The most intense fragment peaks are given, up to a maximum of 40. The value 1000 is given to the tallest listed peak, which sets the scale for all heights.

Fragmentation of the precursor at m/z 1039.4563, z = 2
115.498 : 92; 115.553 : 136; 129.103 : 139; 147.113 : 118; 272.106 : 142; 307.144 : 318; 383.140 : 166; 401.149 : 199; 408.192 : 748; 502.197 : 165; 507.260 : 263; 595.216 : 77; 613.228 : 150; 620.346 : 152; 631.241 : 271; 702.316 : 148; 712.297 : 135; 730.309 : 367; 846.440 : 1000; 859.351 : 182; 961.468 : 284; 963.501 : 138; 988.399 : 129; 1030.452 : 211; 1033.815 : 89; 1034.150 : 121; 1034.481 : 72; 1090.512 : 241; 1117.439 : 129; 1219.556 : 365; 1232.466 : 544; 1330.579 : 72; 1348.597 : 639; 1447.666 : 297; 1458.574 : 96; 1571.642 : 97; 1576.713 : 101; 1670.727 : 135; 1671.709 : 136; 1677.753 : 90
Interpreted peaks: 147.113 -> y1, 307.144 -> y2, 408.192 -> y3, 507.260 -> y4, 620.346 -> y5, 846.440 -> y7, 961.468 -> y8, 1090.512 -> y9, 1219.556 -> y10, 1348.597 -> y11, 1447.666 -> y12, 1576.713 -> y13, 1677.753 -> y14, 272.106 -> b2, 401.149 -> b3, 502.197 -> b4, 631.241 -> b5, 730.309 -> b6, 859.351 -> b7, 988.399 -> b8, 1117.439 -> b9, 1232.466 -> b10, 1458.574 -> b12, 1571.642 -> b13, 1670.727 -> b14, 129.103 -> y1-H2O, 1330.579 -> y11-H2O, 383.140 -> b3-H2O, 613.228 -> b5-H2O, 712.297 -> b6-H2O, 702.316 -> a6, 1030.452 -> p-H2O++
Call: C(pyrocam)KETEVEEEDPELVTC(cam)K
How sure: moderate, 75%
Close rivals: none found
Precursor neutral mass: 2076.898 Da

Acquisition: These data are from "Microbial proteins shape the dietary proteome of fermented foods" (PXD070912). Recorded for this sample: material: tempeh; extract: SDS lysate, S-Trap tryptic peptides. Digestion enzyme: trypsin. The fragmentation method was HCD, and the measurements were made on Orbitrap Exploris 480.